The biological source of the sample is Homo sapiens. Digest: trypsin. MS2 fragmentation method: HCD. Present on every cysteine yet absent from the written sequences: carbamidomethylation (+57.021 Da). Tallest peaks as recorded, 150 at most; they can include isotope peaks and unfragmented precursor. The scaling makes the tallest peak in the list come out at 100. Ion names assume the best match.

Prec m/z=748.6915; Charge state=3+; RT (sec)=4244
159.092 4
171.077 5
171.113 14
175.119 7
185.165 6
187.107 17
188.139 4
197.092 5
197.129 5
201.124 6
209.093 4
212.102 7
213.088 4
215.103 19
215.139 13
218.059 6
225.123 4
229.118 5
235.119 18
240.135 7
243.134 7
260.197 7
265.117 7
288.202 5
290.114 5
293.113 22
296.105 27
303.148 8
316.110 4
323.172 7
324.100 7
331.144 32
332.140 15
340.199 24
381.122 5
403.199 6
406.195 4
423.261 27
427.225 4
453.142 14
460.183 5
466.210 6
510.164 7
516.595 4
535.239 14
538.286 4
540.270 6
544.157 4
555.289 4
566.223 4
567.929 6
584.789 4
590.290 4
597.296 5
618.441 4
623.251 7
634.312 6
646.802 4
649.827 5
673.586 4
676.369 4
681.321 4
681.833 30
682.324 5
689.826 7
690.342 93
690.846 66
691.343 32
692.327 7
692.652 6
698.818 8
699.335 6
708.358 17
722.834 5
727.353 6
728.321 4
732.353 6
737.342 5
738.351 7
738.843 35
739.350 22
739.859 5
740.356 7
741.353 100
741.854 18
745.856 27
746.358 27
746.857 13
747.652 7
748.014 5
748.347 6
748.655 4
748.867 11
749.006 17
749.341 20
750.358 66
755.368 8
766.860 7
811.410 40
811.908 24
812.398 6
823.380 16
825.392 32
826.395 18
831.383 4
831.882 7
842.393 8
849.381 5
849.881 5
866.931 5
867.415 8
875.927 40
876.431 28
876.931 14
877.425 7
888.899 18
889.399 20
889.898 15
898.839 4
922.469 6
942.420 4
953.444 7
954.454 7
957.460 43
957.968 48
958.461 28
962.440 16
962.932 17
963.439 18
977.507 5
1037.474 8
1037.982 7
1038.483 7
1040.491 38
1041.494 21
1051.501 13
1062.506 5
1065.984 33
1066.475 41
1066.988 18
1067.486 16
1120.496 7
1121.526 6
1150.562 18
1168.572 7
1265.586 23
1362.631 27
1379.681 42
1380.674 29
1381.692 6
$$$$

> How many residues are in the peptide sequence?
The peptide has 19 residues.

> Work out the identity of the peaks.
690.342 y12(2+); 690.846 y12(2+)+i; 957.968 y16(2+)+i; 957.460 y16(2+); 1379.681 y12; 875.927 y15(2+); 811.410 y14(2+); 1040.491 y9; 1065.984 y18(2+); 691.343 y12(2+)+2i; 331.144 b3; 825.392 y7; 681.833 y12-NH3(2+); 1380.674 y12+i; 876.431 y15(2+)+i; 423.261 y3; 746.358 y13-NH3(2+); 745.856 y13-H2O(2+); 296.105 int CY-CO; 340.199 int PNK; 811.908 y14(2+)+i; 1265.586 y11-NH3; 293.113 int YE; 1041.494 y9+i; 1150.562 y10-H2O; 963.439 b8+i; 826.395 y7+i; 962.440 b8; 876.931 y15(2+)+2i; 171.113 b2; 535.239 int YELE; 453.142 int CYE; 746.857 y13-NH3(2+)+i; 215.139 int EL-CO; 1037.474 y17(2+); 867.415 y15-NH3(2+); 303.148 a3; 1038.483 y17(2+)+2i; 324.100 int CY; 243.134 int EL; 510.164 int GCYE; 212.102 int PN; 877.425 y15(2+)+3i; 1037.982 y17(2+)+i; 1168.572 y10; 265.117 int YE-CO; 260.197 y2; 623.251 b5; 218.059 int GC; 381.122 int GCY; 866.931 y15-H2O(2+); 584.789 y10(2+); 406.195 int YEL; 538.286 y4; 555.289 int PNKSQ; 566.223 int CYEL; 225.123 int EL-H2O

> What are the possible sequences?
1. LGCYELEPNKSQSAEDYLK - confident, 99%